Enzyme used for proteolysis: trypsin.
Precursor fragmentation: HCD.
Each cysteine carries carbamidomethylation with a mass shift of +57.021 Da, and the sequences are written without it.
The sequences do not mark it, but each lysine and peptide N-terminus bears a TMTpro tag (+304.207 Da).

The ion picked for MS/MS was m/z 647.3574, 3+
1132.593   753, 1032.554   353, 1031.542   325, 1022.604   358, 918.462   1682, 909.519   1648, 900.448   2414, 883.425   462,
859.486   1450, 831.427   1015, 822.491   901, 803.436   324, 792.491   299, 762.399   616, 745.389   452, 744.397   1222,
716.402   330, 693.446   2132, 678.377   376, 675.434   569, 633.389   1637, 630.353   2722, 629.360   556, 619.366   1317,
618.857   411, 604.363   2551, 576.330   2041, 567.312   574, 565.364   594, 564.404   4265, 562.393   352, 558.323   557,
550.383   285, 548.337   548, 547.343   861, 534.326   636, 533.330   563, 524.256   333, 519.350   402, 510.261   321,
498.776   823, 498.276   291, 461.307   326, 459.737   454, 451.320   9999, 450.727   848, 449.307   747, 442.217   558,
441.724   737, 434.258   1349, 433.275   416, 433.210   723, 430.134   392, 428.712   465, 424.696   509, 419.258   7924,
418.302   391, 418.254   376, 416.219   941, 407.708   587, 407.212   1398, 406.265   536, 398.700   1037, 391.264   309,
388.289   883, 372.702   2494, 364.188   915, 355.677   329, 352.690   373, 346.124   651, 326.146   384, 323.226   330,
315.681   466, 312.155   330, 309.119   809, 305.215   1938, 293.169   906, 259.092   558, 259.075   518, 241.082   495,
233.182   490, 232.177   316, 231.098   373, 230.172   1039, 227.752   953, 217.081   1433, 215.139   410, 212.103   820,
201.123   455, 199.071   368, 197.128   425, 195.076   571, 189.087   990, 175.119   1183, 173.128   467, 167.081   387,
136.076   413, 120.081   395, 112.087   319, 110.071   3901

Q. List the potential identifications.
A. {"NPNNSSLSEEIK": 0.99}

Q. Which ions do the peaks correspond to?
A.
305.215,tag ion
326.146,internal-PNN
346.124,internal-SEE
391.264,a1
419.258,b1
451.320,y1
564.404,y2
630.353,b3
675.434,y3-18
693.446,y3
716.402,a4
744.397,b4
803.436,a5
822.491,y4
831.427,b5
900.448,b6-18
909.519,y5
918.462,b6
1022.604,y6
1031.542,b7
1032.554,b7+i

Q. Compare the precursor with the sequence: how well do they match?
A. m/z (calc) = 647.3575; error = -0.2 ppm.

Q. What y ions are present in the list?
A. y1, y2, y3, y4, y5 and y6.